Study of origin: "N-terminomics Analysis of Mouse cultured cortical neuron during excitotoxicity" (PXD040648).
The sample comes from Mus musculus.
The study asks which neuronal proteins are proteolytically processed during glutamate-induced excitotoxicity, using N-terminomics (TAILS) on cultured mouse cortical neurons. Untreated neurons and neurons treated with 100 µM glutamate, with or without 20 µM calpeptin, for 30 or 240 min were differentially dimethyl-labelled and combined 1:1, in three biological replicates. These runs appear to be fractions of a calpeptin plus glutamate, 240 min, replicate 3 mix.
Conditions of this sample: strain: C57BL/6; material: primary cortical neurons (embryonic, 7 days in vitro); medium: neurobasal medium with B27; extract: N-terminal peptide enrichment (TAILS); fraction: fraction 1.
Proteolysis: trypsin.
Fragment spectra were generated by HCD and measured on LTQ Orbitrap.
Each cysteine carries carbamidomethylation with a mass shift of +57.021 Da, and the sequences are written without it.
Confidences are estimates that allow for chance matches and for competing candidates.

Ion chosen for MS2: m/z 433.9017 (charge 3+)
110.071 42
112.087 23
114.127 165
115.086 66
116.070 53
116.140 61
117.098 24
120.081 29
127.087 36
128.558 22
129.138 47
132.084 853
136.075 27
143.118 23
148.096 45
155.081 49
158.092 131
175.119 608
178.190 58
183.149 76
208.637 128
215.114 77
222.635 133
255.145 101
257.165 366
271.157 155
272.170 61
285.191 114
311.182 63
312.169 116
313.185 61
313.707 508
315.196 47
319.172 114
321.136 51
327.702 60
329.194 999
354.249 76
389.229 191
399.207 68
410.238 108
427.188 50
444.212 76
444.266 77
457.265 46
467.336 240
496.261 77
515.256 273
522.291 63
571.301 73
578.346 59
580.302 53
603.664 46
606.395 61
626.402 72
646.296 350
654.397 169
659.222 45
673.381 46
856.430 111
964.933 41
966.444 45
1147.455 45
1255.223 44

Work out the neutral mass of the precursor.
From (m/z − 1.00728) × 3 we get 1298.683 Da.

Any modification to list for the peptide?
Reportable modification: yes; dimethylation on the N-terminus and dimethylation on K2.

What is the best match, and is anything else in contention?
(+28.03)-MK(+28.03)QPIMADGPR
Certainty: 0.90

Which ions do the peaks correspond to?
112.09: R-NH3 immonium; 127.09: int(GP-CO); 132.08: a1; 155.08: int(GP); 158.09: y1-NH3; 175.12: y1; 222.64: b3^2; 255.15: y2-NH3; 271.16: b4^2; 272.17: y2; 285.19: int(K(+28.03)Q); 311.18: y3-H2O; 312.17: y3-NH3; 327.70: b5^2; 329.19: y3; 427.19: y4-NH3; 444.21: y4; 444.27: b3; 515.26: y5; 626.40: a5; 646.30: y6; 654.40: b5; 856.43: y8

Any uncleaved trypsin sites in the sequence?
No missed cleavages.

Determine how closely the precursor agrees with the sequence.
The theoretical m/z is 433.9019, which gives an error of -0.5 ppm.

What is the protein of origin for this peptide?
Zinc finger E-box-binding homeobox 2 (Zeb2, Q9R0G7), residues 1 to 11.